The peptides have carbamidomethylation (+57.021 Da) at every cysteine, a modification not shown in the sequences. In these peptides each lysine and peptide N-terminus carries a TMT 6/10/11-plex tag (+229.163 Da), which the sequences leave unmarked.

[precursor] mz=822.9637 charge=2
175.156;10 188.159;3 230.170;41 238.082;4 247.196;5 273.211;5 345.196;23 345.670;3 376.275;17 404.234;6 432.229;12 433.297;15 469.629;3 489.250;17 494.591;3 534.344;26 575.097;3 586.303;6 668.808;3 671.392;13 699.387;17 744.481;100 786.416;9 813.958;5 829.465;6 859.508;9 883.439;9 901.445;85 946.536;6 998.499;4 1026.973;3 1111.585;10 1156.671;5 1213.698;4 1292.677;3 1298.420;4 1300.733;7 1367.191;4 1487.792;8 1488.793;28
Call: DSGPLSDPITGK
Est. probability: 99%
Modifications: only the fixed ones
Monoisotopic mass: 1643.9136 Da
Precursor mass error: -0.5 ppm
Bond coverage: 11 of 11
Neutral mass: 1643.913 Da
Order not fixed by the main ion series: none
Fragment assignments:
744.481 → y5
901.445 → b7
230.170 → cleaved tag
534.344 → y3
345.196 → b1
699.387 → b5
376.275 → y1
489.250 → b3
433.297 → y2
671.392 → a5
432.229 → b2
1111.585 → b9
786.416 → b6
859.508 → y6
883.439 → b7-H2O
1300.733 → y11
404.234 → a2
586.303 → b4
946.536 → y7
813.958 → parent-H2O++
1156.671 → y9
1213.698 → y10
998.499 → b8

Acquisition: Source organism: Mus musculus. Sample conditions: strain: C57BL/6J; genotype: wild type. The protease used was trypsin. Data were collected on Orbitrap Fusion Lumos.